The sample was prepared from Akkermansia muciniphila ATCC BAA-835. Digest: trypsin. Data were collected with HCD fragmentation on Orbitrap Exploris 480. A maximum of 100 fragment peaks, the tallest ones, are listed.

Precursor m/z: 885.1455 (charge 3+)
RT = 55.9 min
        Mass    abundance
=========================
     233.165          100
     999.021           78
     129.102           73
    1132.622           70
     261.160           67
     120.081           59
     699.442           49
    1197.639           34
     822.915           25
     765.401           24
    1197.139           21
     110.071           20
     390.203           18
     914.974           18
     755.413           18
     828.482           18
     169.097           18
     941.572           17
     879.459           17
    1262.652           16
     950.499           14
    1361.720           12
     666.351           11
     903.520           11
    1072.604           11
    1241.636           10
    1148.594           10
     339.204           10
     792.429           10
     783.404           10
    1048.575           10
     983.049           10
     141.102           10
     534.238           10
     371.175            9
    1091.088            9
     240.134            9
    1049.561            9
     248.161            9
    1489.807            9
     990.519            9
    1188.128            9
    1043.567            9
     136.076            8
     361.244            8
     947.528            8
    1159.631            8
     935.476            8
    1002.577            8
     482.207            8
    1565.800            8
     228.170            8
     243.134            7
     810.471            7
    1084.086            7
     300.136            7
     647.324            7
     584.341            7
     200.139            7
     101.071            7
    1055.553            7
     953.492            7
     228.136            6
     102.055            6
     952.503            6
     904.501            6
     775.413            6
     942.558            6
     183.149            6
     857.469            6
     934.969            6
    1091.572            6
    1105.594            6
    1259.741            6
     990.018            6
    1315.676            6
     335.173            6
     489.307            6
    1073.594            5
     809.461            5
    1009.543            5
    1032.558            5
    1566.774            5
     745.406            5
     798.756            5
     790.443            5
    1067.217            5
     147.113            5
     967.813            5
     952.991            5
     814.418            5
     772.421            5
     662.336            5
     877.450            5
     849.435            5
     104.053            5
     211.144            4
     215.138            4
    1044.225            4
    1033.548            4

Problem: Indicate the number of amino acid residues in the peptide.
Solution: 23 amino acid residues.

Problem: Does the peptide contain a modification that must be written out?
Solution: Negative.

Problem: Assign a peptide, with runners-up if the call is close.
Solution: FLEPAMAYLKKVCSMLEPLQITK, firm

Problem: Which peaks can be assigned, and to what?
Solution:
233.165,a2
129.102,y1-18
1132.622,y20^2
261.160,b2
120.081,Imm-F
699.442,y6
1197.639,y21^2 13C
1197.139,y21^2
390.203,b3
755.413,y20^3
828.482,y7
169.097,internal PA
941.572,y8
879.459,prec-17^3
1262.652,y11
1361.720,y12
1072.604,y9
339.204,internal PLQ
1048.575,y18^2
983.049,y17^2
141.102,internal PA-28
534.238,internal PAMAY
371.175,internal PAMA
248.161,y2
1489.807,y13
1188.128,y21-18^2
136.076,Imm-Y
361.244,y3
947.528,y16^2
1159.631,y10
228.170,internal KV
243.134,internal LE
810.471,y7-18
1084.086,y19^2
300.136,internal PAM
647.324,internal PAMAYL
101.071,Imm-Q
102.055,Imm-E
183.149,internal PL-28
489.307,y4
809.461,y14^2
745.406,y13^2
147.113,y1
104.053,Imm-M
211.144,internal PL
215.138,internal IT